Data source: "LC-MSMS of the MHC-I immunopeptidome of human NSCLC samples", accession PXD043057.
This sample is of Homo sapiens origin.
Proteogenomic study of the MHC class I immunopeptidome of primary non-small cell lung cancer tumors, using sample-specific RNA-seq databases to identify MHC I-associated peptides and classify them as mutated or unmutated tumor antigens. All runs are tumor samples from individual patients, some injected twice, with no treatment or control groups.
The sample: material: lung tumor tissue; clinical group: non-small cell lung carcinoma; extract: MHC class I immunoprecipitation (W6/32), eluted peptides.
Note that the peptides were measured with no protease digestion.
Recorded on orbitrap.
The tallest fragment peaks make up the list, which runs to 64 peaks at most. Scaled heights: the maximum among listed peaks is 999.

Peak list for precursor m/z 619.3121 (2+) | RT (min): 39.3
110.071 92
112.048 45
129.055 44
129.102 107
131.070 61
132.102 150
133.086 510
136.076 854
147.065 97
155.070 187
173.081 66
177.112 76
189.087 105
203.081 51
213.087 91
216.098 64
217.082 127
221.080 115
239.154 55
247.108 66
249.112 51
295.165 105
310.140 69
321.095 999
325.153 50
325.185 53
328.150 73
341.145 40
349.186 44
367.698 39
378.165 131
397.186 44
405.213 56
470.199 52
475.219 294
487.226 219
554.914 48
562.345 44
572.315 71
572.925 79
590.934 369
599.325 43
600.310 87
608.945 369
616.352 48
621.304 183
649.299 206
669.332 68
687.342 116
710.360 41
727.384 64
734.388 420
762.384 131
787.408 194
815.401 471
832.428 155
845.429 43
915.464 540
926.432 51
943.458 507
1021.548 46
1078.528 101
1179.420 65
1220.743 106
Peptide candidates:
#1 SENRISQQYL, 0.99
Mods: none; Molecular formula: C52H84N16O19; Calculated monoisotopic mass: 1236.6099 Da; Error: -0.2 ppm; Bond coverage: 7 of 9; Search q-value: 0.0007; Species: Homo sapiens
Fragment ions:
110.071 92 ?
112.048 45 ?
129.055 44 ?
129.102 107 ?
131.070 61 ?
132.102 150 y1
133.086 510 ?
136.076 854 imm. Y
147.065 97 ?
155.070 187 ?
173.081 66 ?
177.112 76 ?
189.087 105 a2
203.081 51 ?
213.087 91 ?
216.098 64 ?
217.082 127 b2
221.080 115 ?
239.154 55 ?
247.108 66 ?
249.112 51 ?
295.165 105 y2
310.140 69 ?
321.095 999 ?
325.153 50 ?
325.185 53 ?
328.150 73 ?
341.145 40 ?
349.186 44 ?
367.698 39 ?
378.165 131 ?
397.186 44 ?
405.213 56 y3-H2O
470.199 52 b4-NH3
475.219 294 ?
487.226 219 b4
554.914 48 ?
562.345 44 ?
572.315 71 a5
572.925 79 ?
590.934 369 ?
599.325 43 ?
600.310 87 b5
608.945 369 ?
616.352 48 ?
621.304 183 ?
649.299 206 ?
669.332 68 b6-H2O
687.342 116 b6
710.360 41 ?
727.384 64 ?
734.388 420 ?
762.384 131 ?
787.408 194 a7
815.401 471 b7
832.428 155 ?
845.429 43 ?
915.464 540 a8
926.432 51 b8-NH3
943.458 507 b8
1021.548 46 y8
1078.528 101 ?
1179.420 65 ?
1220.743 106 ?